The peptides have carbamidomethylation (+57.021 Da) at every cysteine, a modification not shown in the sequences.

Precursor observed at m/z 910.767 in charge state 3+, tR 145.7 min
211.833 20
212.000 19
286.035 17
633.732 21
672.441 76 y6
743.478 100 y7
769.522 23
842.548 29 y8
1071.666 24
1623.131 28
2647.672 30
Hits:
1) YNYQSDSSGSYVFECTVATVLALR (prob. 60%)

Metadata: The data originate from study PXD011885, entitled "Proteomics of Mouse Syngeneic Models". Species of origin: Mus musculus. Recorded for this sample: strain: F9; tumor type: teratocarcinoma; extract: membrane-enriched fraction. Protease used: trypsin. Fragmentation: HCD; instrument: Q Exactive.